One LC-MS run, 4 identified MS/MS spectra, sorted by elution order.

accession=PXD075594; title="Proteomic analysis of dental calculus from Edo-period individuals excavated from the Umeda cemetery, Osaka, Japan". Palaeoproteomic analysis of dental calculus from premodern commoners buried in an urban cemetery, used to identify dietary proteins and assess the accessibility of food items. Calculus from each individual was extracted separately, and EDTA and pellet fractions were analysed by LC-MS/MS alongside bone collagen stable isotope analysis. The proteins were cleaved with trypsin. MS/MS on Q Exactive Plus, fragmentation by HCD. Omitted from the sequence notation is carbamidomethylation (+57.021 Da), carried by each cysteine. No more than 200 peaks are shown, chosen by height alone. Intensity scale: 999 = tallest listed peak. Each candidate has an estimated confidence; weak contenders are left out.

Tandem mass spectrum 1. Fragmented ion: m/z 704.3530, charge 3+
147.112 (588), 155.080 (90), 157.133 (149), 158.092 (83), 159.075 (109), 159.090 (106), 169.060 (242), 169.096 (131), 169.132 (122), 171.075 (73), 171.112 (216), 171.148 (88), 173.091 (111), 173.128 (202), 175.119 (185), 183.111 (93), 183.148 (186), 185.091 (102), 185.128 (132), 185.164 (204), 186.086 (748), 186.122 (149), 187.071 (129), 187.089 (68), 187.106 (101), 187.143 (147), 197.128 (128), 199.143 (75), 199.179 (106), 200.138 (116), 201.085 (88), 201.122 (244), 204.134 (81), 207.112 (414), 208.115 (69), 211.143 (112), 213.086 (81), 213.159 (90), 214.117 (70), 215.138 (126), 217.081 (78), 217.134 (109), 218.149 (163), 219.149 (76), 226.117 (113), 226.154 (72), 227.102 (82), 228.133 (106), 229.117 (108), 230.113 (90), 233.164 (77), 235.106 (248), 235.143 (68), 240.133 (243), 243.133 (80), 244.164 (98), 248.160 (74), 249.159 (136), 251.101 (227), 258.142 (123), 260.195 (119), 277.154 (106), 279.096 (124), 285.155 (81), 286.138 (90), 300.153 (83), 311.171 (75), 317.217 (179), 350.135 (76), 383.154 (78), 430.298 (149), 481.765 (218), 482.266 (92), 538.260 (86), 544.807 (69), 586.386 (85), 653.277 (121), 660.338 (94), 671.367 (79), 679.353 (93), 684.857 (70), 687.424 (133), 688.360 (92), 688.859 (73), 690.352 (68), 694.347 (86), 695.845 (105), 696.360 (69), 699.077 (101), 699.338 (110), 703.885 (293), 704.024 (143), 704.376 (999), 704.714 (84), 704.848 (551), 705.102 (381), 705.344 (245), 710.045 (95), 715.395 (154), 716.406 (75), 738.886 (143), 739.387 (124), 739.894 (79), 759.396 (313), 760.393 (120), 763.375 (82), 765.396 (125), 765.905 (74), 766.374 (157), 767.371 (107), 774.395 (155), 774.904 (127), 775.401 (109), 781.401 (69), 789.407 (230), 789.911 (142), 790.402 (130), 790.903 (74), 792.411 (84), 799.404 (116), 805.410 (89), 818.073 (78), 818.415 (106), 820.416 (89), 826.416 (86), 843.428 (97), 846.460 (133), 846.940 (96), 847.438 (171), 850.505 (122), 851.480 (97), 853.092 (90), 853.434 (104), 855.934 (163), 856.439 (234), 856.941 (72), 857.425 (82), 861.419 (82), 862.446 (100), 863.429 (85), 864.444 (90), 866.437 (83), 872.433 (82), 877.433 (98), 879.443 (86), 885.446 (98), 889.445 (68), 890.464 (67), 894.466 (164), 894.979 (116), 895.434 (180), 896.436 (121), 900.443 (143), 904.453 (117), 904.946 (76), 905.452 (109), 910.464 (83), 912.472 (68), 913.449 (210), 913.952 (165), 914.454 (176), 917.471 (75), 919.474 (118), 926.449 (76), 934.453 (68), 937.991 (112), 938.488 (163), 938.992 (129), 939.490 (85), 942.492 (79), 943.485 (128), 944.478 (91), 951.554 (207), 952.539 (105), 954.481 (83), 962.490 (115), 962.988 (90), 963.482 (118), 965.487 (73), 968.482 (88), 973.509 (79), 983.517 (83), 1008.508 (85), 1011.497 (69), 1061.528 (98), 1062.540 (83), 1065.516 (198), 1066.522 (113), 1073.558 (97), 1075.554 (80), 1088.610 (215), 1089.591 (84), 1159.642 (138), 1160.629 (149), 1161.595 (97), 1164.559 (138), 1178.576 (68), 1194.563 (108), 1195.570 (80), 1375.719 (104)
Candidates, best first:
* ANVDYATSEAHTTYGVLGLK via the M+1 peak, 98%
Share of listed intensity explained: 21%
Bond coverage: 15 of 19
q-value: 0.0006
Residues whose order the peaks leave open: A1-N2, S8-E9, T13-Y14, G15-V16
Annotated peaks: y1 = 147.112; a2 = 158.092; b2-NH3 = 169.060; b2 = 186.086; b2 M+1 = 187.089; y2 = 260.195; b3 = 285.155; y3 = 317.217; int DYA = 350.135; b4-NH3 = 383.154; y4 = 430.298; y10++ = 544.807; y6 = 586.386; y13-H2O++ = 679.353; y13++ = 688.360; y13++ M+1 = 688.859; y14++ = 738.886; y14++ M+1 = 739.387; y14++ M+2 = 739.894; y15-H2O++ = 765.396; y15++ = 774.395; y8 = 850.505; y16++ = 855.934; y16++ M+1 = 856.439; y16++ M+2 = 856.941; y17-H2O++ = 904.453; y17++ = 913.449; y17++ M+1 = 913.952; y17++ M+2 = 914.454; y9 = 951.554; y19-NH3++ = 1011.497; y10 = 1088.610; y11 = 1159.642; y13 = 1375.719

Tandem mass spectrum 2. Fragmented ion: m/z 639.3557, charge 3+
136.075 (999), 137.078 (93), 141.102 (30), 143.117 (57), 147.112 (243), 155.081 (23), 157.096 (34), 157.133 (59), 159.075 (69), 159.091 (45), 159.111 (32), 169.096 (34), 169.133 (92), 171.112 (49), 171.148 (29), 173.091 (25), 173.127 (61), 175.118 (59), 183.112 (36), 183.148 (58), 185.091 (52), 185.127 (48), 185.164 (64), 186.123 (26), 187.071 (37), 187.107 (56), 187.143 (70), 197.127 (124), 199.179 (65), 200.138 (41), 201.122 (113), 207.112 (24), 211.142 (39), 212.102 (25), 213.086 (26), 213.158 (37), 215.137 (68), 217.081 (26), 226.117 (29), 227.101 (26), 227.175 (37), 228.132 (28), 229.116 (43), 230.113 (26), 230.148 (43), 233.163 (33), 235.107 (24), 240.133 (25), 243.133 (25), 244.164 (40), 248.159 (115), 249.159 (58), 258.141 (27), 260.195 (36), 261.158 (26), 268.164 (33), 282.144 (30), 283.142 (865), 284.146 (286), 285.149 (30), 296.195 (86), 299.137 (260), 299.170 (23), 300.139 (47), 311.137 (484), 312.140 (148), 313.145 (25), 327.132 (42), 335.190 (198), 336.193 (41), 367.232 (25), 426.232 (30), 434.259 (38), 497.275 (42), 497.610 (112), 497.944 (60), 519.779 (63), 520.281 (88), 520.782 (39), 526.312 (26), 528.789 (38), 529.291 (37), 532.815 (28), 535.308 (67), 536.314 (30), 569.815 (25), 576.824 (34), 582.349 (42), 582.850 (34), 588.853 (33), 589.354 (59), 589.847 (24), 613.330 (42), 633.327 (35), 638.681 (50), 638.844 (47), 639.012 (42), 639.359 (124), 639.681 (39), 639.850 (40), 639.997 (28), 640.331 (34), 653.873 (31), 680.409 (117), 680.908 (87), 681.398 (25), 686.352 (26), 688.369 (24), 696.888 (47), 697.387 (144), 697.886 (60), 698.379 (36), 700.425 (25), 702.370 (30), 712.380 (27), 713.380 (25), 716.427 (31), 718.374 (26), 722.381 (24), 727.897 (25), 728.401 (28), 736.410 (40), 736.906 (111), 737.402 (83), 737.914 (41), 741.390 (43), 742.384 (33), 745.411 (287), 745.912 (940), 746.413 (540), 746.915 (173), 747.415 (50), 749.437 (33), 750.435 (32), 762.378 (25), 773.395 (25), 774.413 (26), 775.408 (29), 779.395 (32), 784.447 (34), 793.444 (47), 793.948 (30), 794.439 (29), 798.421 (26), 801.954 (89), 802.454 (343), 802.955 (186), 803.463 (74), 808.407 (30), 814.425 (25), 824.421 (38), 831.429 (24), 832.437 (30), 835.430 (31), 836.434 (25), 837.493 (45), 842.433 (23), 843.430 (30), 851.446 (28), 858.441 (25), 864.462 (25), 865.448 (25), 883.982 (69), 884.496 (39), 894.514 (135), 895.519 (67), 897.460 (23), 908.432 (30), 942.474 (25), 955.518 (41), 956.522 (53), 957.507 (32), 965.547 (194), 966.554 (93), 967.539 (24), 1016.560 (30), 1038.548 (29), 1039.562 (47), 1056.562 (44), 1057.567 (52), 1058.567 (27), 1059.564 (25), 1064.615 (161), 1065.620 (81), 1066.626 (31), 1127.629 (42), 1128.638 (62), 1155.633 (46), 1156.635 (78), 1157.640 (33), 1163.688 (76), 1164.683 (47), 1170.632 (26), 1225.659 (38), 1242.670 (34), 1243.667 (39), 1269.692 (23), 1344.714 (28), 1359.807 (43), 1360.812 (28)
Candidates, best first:
* FYLPSEGRTITLTVSTK via the M+3 peak, 99%
Share of listed intensity explained: 51%
Bond coverage: 11 of 16
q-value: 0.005
Residues whose order the peaks leave open: F1-Y2, S5-E6, G7-I10
Annotated peaks: Y immonium = 136.075; Y immonium M+1 = 137.078; y1 = 147.112; y2-H2O = 230.148; y2 = 248.159; a2 = 283.142; a2 M+1 = 284.146; a2 M+2 = 285.149; b2 = 311.137; b2 M+1 = 312.140; b2 M+2 = 313.145; y3 = 335.190; y3 M+1 = 336.193; y4 = 434.259; y14+++ = 497.275; y14+++ M+1 = 497.610; y14+++ M+2 = 497.944; y5 = 535.308; y5 M+1 = 536.314; y11++ = 588.853; y11++ M+1 = 589.354; b11++ = 633.327; y13-NH3++ = 688.369; y13++ = 696.888; y13++ M+1 = 697.387; y13++ M+2 = 697.886; y14-H2O++ = 736.410; y14-H2O++ M+1 = 736.906; y14-H2O++ M+2 = 737.402; y14++ = 745.411; y14++ M+1 = 745.912; y14++ M+2 = 746.413; y14++ M+3 = 746.915; y7 = 749.437; y7 M+1 = 750.435; y15-NH3++ = 793.444; y15-NH3++ M+1 = 793.948; y15++ = 801.954; y15++ M+1 = 802.454; y15++ M+2 = 802.955; y15++ M+3 = 803.463

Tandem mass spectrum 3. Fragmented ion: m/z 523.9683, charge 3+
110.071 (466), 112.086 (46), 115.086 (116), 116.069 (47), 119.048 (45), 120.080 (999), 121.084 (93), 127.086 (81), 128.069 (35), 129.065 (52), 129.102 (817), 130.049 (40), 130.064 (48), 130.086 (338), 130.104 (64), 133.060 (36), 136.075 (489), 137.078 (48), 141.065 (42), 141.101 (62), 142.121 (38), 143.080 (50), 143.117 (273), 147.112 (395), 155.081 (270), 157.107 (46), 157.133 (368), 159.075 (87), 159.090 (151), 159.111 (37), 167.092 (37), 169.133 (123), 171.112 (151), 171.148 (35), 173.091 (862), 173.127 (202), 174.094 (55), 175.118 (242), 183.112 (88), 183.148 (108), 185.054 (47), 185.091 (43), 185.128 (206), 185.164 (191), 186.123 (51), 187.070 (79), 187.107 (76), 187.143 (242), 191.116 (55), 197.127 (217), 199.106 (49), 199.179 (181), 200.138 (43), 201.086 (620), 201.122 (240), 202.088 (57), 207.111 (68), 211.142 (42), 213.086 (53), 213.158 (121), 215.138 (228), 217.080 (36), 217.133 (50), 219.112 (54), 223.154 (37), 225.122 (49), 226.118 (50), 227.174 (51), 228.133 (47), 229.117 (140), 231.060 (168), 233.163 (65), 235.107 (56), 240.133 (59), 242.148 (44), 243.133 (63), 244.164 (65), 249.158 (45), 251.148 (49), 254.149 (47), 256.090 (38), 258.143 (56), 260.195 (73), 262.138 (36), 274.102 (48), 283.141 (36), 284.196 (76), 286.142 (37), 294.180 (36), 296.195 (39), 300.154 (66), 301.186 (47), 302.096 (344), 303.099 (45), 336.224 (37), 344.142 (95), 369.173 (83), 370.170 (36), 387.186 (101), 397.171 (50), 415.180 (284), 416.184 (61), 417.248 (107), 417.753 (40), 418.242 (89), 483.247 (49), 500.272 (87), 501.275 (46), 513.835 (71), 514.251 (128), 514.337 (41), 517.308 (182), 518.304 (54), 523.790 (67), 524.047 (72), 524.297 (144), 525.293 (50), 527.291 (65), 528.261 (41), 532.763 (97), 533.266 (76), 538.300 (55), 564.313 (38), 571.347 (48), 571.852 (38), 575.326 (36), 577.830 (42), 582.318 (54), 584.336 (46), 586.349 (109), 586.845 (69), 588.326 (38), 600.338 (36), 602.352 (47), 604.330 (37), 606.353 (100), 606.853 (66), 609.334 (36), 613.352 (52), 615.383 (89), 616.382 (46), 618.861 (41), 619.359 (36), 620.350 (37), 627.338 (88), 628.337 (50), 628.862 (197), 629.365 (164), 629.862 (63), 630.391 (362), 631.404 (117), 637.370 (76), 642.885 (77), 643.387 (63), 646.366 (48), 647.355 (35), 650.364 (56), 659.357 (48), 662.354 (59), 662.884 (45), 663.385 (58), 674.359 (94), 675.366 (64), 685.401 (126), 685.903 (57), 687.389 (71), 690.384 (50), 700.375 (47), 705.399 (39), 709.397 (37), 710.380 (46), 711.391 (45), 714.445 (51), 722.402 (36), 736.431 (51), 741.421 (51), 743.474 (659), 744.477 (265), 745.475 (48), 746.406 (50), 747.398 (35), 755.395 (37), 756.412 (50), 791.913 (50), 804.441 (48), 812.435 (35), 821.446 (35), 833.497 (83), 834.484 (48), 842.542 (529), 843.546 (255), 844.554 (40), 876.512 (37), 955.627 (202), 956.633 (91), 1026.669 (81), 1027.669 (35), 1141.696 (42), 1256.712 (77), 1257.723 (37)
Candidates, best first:
* AELDDALVLLVRN(deam)K, 99%
Share of listed intensity explained: 38%
Bond coverage: 12 of 13
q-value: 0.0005
Residues whose order the peaks leave open: A1-E2
Annotated peaks: R-NH3 immonium = 112.086; y1-H2O = 129.102; y1-NH3 = 130.086; y1 = 147.112; a2 = 173.091; a2 M+1 = 174.094; b2 = 201.086; b2 M+1 = 202.088; y2 = 262.138; int ALV = 284.196; int DAL = 300.154; int DDA = 302.096; int DDA M+1 = 303.099; int LDD = 344.142; int LDDA = 415.180; int LDDA M+1 = 416.184; y3 = 418.242; y9++ = 513.835; y9++ M+1 = 514.337; y4 = 517.308; y10++ = 571.347; y10++ M+1 = 571.852; y11-NH3++ = 620.350; y11++ = 628.862; y11++ M+1 = 629.365; y11++ M+2 = 629.862; y5 = 630.391; b12-NH3++ = 646.366; y12++ = 685.401; y12++ M+1 = 685.903; y13-NH3++ = 741.421; y6 = 743.474; y6 M+1 = 744.477; y6 M+2 = 745.475; y7 = 842.542; y7 M+1 = 843.546; y7 M+2 = 844.554; y8 = 955.627; y8 M+1 = 956.633; y9 = 1026.669; y9 M+1 = 1027.669; y10 = 1141.696; y11 = 1256.712; y11 M+1 = 1257.723

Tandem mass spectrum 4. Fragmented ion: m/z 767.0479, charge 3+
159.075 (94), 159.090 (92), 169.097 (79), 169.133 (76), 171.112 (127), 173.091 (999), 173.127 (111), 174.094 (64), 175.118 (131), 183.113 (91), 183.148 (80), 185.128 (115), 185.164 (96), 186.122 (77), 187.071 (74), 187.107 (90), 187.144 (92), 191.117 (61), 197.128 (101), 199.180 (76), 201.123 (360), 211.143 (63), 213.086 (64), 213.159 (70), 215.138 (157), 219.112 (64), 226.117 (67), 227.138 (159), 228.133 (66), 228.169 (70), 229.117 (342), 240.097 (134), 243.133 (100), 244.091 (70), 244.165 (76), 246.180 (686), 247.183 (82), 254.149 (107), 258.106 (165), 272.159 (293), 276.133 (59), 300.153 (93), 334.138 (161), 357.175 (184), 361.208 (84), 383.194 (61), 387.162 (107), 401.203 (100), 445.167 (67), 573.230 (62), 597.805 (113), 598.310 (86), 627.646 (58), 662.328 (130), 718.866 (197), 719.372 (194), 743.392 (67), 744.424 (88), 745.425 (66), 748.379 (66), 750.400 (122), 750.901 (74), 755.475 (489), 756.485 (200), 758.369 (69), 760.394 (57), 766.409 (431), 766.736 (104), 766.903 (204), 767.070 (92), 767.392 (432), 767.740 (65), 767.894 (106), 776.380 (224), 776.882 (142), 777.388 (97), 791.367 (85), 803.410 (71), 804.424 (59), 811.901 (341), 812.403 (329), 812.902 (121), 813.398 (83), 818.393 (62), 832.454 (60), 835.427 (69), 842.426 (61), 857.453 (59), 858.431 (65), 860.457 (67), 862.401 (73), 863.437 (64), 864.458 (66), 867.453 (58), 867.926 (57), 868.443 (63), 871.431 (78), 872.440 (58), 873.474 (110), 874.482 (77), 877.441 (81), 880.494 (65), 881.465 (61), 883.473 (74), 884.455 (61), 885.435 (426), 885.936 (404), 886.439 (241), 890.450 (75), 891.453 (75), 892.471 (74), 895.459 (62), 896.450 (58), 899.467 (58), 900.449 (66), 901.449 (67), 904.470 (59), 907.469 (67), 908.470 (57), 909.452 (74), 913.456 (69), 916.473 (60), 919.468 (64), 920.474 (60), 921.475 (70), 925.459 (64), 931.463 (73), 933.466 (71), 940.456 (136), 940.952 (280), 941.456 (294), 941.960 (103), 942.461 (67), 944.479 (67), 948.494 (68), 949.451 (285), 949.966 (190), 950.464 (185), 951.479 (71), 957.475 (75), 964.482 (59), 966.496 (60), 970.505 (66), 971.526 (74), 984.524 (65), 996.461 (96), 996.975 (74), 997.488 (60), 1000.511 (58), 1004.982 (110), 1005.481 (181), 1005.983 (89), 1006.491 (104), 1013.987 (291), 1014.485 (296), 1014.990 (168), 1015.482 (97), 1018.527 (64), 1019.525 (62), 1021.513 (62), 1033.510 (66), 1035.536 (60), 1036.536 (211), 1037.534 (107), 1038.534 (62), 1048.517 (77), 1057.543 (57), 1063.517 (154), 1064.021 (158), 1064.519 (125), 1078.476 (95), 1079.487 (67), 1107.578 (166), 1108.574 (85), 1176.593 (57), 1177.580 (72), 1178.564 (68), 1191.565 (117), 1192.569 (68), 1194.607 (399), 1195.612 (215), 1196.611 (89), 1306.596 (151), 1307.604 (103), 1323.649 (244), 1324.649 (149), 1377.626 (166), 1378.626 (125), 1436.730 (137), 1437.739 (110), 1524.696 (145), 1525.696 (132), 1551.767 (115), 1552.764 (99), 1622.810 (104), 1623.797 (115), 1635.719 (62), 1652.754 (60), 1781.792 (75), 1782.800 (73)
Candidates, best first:
* TAVEQFADLESAYERVQDVK via the M+1 peak, 99%
Share of listed intensity explained: 58%
Bond coverage: 15 of 19
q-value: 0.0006
Residues whose order the peaks leave open: T1-A2, R15-Q17, V19-K20
Annotated peaks: int SA = 159.075; int AV = 171.112; b2 = 173.091; b2 M+1 = 174.094; int AD = 187.071; int FA-CO = 191.117; int VE-CO = 201.123; int LE-CO = 215.138; int FA = 219.112; int VQ = 228.133; y2-H2O = 228.169; int VE = 229.117; int EQ-H2O = 240.097; int LE = 243.133; int QD = 244.091; a3 = 244.165; y2 = 246.180; y2 M+1 = 247.183; b3-H2O = 254.149; int EQ = 258.106; b3 = 272.159; int QF = 276.133; int AVE = 300.153; int FAD = 334.138; int VEQ = 357.175; y3 = 361.208; b4-H2O = 383.194; b4 = 401.203; y10++ = 597.805; y10++ M+1 = 598.310; y11++ = 662.328; y12++ = 718.866; y12++ M+1 = 719.372; y6 = 744.424; y6 M+1 = 745.425; y13++ = 776.380; y13++ M+1 = 776.882; y13++ M+2 = 777.388; y14++ = 811.901; y14++ M+1 = 812.403; y14++ M+2 = 812.902; y14++ M+3 = 813.398; b8 = 862.401; y7 = 873.474; y7 M+1 = 874.482; y15++ = 885.435; y15++ M+1 = 885.936; y15++ M+2 = 886.439; y16-H2O++ = 940.456; y16-NH3++ = 940.952; y16-NH3++ M+1 = 941.456; y16-NH3++ M+2 = 941.960; y16-NH3++ M+3 = 942.461; y16++ = 949.451; b9-H2O = 957.475; y17-H2O++ = 1004.982; y17-NH3++ = 1005.481; y17-NH3++ M+1 = 1005.983; y17-NH3++ M+2 = 1006.491; y17++ = 1013.987; y17++ M+1 = 1014.485; y17++ M+2 = 1014.990; y8-H2O = 1018.527; y8-H2O M+1 = 1019.525; y8 = 1036.536; y8 M+1 = 1037.534; y8 M+2 = 1038.534; y18++ = 1063.517; y18++ M+1 = 1064.021; y18++ M+2 = 1064.519; y9 = 1107.578; y9 M+1 = 1108.574; y10-H2O = 1176.593; y10-NH3 = 1177.580; b11 = 1191.565; b11 M+1 = 1192.569; y10 = 1194.607; y10 M+1 = 1195.612; y10 M+2 = 1196.611; y11 = 1323.649; y11 M+1 = 1324.649; y12 = 1436.730; y12 M+1 = 1437.739; y13 = 1551.767; y13 M+1 = 1552.764; y14 = 1622.810